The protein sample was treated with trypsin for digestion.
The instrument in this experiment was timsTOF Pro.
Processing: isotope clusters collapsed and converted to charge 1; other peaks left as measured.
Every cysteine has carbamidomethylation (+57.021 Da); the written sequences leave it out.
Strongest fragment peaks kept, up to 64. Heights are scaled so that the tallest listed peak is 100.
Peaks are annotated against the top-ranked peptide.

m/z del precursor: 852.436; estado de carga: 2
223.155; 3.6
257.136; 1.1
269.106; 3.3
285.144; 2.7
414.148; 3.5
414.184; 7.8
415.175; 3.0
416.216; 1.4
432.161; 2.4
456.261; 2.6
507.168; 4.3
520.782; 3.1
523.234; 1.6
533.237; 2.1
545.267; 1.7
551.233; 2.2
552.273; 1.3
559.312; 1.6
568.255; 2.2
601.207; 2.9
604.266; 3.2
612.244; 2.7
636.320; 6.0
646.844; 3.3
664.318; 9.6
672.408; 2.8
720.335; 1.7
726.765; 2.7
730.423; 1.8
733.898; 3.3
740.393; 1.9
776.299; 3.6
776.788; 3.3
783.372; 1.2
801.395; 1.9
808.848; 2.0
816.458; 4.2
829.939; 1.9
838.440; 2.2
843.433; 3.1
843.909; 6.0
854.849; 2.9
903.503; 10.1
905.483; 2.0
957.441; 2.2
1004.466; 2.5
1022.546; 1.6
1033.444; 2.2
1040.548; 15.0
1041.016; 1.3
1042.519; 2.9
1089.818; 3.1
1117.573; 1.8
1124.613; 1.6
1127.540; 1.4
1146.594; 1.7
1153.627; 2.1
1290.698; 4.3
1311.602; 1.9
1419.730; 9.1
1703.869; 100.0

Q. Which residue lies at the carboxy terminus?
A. Arginine, i.e. R.

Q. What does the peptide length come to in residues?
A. Residue count: 15.

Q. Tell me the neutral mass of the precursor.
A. 1702.857 Da, obtained as 2 × (m/z − 1.00728).

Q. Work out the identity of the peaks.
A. 1703.869 precursor | 1040.548 y10 | 903.503 y9 | 664.318 b5 | 1419.730 y13 | 414.184 b3 | 843.909 precursor-NH3(2+) | 1290.698 y12 | 816.458 y8 | 843.433 precursor-H2O(2+) | 520.782 y10(2+) | 672.408 y6 | 957.441 b8-H2O | 551.233 b4 | 1153.627 y11 | 801.395 b6 | 1311.602 b12-H2O | 559.312 y5 | 1022.546 y10-H2O | 1127.540 b10-H2O | 783.372 b6-H2O | 257.136 a2

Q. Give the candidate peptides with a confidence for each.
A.
1) FHEHIHSSGLSPSLR, probability 0.99

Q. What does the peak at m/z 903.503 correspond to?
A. Peak at m/z 903.503, assigned y9: the last 9 residues (SSGLSPSLR), charge 1+.